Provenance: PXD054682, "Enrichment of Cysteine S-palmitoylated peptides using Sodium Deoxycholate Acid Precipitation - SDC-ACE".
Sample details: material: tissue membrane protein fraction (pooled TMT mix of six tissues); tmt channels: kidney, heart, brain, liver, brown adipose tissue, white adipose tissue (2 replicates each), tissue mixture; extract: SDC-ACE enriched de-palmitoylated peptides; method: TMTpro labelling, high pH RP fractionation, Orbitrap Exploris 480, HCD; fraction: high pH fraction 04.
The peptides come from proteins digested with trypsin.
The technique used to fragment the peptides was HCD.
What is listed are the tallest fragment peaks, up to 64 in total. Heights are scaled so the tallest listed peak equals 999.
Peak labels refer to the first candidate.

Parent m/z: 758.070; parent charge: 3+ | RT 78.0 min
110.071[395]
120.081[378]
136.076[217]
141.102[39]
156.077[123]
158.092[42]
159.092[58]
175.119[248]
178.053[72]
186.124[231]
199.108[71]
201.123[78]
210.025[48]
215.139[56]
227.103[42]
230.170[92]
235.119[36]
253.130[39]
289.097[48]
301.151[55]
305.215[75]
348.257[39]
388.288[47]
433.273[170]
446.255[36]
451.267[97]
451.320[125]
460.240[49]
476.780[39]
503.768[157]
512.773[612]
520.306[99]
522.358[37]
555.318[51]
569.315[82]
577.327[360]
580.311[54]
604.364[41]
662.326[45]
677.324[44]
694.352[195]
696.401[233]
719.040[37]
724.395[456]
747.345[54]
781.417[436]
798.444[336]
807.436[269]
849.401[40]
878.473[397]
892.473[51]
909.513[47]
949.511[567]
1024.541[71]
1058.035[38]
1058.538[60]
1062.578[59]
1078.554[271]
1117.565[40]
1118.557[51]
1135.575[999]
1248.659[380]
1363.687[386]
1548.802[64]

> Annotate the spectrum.
mz,ion
175.119,y1
451.267,y3
580.311,y4
694.352,y5
807.436,y6
878.473,y7
949.511,y8
1078.554,y9
1135.575,y10
1248.659,y11
1363.687,y12
909.513,b6
1024.541,b7
512.773,b7++
569.315,b8++
158.092,y1-NH3
677.324,y5-NH3
1117.565,y10-H2O
1118.557,y10-NH3
446.255,b6-H2O++
503.768,b7-H2O++
781.417,b13-NH3++
120.081,immonium F
136.076,immonium Y
305.215,tag ion

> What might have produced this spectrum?
QSGFGK[TMTpro]DLGEAALNEYLR - 0.99

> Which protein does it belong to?
Cytosolic 10-formyltetrahydrofolate dehydrogenase (Aldh1l1, Q8R0Y6, Mus musculus), residues 877 to 894.

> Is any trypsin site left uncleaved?
n = 1; after K6.

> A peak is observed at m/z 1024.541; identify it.
Identity of m/z 1024.541: b7 - the first 7 residues (QSGFGKD), charge 1+.

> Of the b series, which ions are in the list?
b6, b7 and b8.